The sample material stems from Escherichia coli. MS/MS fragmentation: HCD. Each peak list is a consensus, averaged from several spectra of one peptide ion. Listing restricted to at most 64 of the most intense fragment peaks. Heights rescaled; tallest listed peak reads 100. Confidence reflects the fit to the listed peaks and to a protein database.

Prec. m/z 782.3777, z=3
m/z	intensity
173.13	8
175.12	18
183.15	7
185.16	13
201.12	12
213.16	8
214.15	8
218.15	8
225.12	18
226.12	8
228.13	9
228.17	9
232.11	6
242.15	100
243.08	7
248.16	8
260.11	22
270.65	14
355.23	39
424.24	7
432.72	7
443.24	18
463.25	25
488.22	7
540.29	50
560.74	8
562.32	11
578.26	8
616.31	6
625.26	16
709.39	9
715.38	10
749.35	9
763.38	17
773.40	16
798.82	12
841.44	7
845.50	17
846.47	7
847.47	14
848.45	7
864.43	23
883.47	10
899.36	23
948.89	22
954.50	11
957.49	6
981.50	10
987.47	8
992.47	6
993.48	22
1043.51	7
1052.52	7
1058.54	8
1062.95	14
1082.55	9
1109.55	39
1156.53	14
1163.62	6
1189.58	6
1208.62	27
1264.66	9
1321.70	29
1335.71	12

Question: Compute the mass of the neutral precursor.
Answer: Multiplying (m/z − 1.00728) by 3 gives a neutral mass of 2344.111 Da.

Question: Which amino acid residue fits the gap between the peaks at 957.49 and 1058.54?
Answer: The two peaks differ by 101.05; this matches threonine (T), residue mass 101.05.

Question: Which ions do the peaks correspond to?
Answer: y8 at 864.43, b2 at 260.11, y9 at 993.48, y7 at 763.38, y10 at 1156.53, y2-NH3 at 201.12, b6 at 715.38, y19(3+) at 749.35, b9 at 1058.54, y5 at 578.26, y2 at 218.15, y8(2+) at 432.72, b4 at 488.22, y18(2+) at 1043.51, a2 at 232.11, b8 at 957.49, b5 at 616.31, b10 at 1189.58

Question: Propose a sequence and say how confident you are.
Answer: VC[Carbamidomethyl]LDKVIETMYETGKDMNAK, probability 0.99